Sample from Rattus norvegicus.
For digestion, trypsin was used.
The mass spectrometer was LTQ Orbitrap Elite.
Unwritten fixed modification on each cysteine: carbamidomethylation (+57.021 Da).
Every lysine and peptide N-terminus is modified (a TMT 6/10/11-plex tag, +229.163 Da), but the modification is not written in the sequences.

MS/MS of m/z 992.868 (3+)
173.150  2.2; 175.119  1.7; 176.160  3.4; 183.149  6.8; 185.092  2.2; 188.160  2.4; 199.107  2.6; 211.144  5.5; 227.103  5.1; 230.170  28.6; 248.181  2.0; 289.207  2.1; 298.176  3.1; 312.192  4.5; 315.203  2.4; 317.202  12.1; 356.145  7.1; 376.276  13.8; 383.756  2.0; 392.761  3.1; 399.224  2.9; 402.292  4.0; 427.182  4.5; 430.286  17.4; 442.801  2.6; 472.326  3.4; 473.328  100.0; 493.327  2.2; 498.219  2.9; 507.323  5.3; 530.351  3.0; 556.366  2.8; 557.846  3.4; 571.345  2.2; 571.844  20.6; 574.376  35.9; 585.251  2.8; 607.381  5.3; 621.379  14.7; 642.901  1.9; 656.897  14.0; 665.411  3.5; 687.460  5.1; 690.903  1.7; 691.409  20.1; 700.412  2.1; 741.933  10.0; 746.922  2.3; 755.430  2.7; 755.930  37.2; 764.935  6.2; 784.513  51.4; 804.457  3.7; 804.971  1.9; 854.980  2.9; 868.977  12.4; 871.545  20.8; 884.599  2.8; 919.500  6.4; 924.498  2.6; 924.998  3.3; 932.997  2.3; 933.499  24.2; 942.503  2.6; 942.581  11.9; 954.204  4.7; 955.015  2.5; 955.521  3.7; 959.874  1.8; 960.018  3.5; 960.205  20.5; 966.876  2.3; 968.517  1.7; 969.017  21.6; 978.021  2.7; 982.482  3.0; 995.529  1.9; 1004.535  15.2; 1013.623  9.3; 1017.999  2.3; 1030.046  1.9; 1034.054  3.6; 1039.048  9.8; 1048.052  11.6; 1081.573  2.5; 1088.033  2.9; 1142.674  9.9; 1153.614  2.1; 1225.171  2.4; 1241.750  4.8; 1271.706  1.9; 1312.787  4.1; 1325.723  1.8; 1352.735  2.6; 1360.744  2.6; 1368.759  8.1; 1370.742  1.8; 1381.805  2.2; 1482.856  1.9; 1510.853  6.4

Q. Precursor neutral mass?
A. 2975.582 Da. Working: subtract the proton mass 1.00728 from the m/z, then multiply by 3.

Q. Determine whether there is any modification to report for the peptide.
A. Yes, report phosphorylation on S9.

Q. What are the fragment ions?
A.
| m/z | ion |
|---|---|
| 473.328 | y_2 |
| 784.513 | y_5 |
| 755.930 | b_10-H3PO4²⁺ |
| 574.376 | y_3 |
| 230.170 | cleaved tag |
| 933.499 | b_13-H3PO4²⁺ |
| 969.017 | b_14-H3PO4²⁺ |
| 871.545 | y_6 |
| 571.844 | b_6²⁺ |
| 960.205 | precursor-H3PO4³⁺ |
| 691.409 | b_9-H3PO4²⁺ |
| 430.286 | b_2 |
| 1004.535 | b_15-H3PO4²⁺ |
| 621.379 | b_7²⁺ |
| 656.897 | b_8²⁺ |
| 376.276 | y_1 |
| 868.977 | b_12-H3PO4²⁺ |
| 317.202 | b_1 |
| 942.581 | y_7 |
| 1048.052 | b_16-H3PO4²⁺ |
| 1142.674 | b_6 |
| 1368.759 | y_11 |
| 356.145 | int. EPE |
| 183.149 | int. LP-CO |
| 1510.853 | b_10-H3PO4 |
| 211.144 | int. LP |
| 507.323 | b_5²⁺ |
| 227.103 | int. EP |
| 687.460 | y_4 |
| 1241.750 | b_7 |
| 312.192 | int. PIT |
| 427.182 | int. PEEA |
| 1312.787 | b_8 |
| 402.292 | a_2 |
| 804.457 | b_11-H3PO4²⁺ |
| 392.761 | y_5²⁺ |
| 298.176 | int. SPI |
| 982.482 | b_13²⁺ |
| 498.219 | int. PEEAA |
| 399.224 | int. SPIT |
| 1088.033 | b_16-H2O²⁺ |
| 585.251 | int. PEEAAS |
| 884.599 | b_4 |
| 556.366 | y_3-H2O |
| 199.107 | int. TP |
| 442.801 | b_4²⁺ |
| 1225.171 | y_19-H3PO4²⁺ |
| 1017.999 | b_14²⁺ |
| 1381.805 | b_9-H3PO4 |
| 185.092 | int. SP |
| 289.207 | a_1 |
| 383.756 | y_5-H2O²⁺ |
| 1271.706 | y_10 |

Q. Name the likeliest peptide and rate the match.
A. SLPKEEVAS(ph)EPEEAASPITPK
ID confidence: 0.99

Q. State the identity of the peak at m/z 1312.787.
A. The ion b_8 accounts for m/z 1312.787: the first 8 residues (SLPKEEVA), charge 1+.

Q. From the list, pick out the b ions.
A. b1, b2, b4, b5, b6, b7, b8, b13 and b14.